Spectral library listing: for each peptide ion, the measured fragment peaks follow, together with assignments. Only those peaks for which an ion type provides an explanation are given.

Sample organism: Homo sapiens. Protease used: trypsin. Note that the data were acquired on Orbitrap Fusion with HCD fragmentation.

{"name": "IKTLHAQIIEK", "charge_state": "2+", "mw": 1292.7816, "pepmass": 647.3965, "mass_to_charge": [101.071,102.055,110.071,129.102,130.086,147.113,242.186,258.145,276.156,343.235,371.230,419.742,453.281,526.809,590.858,701.419,905.560,951.562,1018.635,1052.609,1147.681], "ab": [8,8,38,100,14,25,13,20,18,6,5,9,5,10,13,18,9,11,8,25,7], "label": ["imm(Q)","imm(E)","imm(H)","y1-H2O+","y1-NH3+","y1+","b2+","y2-H2O+","y2+","b3+","y3-H2O+","y7++","b8++","y9++","y10++","y6+","b8+","y8+","b9+","y9+","b10+"]}
Est. probability: 0.99

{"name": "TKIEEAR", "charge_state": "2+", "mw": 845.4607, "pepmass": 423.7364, "mass_to_charge": [74.061,84.045,84.081,86.097,102.055,112.087,157.108,158.092,175.119,212.139,230.149,246.155,343.234,373.213,375.200,414.734,415.225,504.241,617.323,672.351], "ab": [13,17,58,38,10,33,7,13,40,7,30,20,8,18,7,23,100,34,89,11], "label": ["a1+","imm(E-H2O)","imm(K-NH3)","imm(L/I)","imm(E)","imm(R-NH3)","y1-H2O+","y1-NH3+","y1+","b2-H2O+","b2+","y2+","b3+","y6++","y3+","precursor-H2O++","precursor-NH3++","y4+","y5+","b6+"]}
Est. probability: 0.99

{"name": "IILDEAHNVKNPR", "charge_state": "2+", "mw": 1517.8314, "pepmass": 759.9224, "mass_to_charge": [110.071,175.119,199.180,227.175,255.145,272.172,646.841,703.386,727.424,864.484,935.519,1179.597,1292.685], "ab": [30,84,33,27,41,100,34,17,20,25,18,27,21], "label": ["imm(H)","y1+","a2+","b2+","y2-NH3+","y2+","y11++","y12++","y6+","y7+","y8+","y10+","y11+"]}
Est. probability: 0.99

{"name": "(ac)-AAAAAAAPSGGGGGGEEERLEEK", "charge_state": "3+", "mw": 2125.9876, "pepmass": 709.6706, "mass_to_charge": [157.098,169.098,185.093,214.119,228.135,240.135,256.130,258.146,276.156,285.157,327.168,398.205,469.242,540.281,673.815,674.385,702.326,745.843,785.366,794.369,803.431,820.882,829.888,865.406,900.925,932.473,936.444,1118.530,1232.581,1289.603,1346.624,1403.647,1490.679,1587.730], "ab": [3,5,32,9,5,2,48,3,5,5,42,32,17,2,2,2,8,10,7,100,3,3,30,15,15,4,9,2,4,4,5,8,10,10], "label": ["a2+","internal AP","b2+","internal AAA","a3+","internal AAP","b3+","y2-H2O+","y2+","internal AAAA","b4+","b5+","b6+","b7+","y13++","y5+","y14++","y15++","y16-H2O++","y16++","y6+","y17-H2O++","y17++","y18++","y19++","y7+","y20++","y9+","y11+","y12+","y13+","y14+","y15+","y16+"]}
Est. probability: 0.99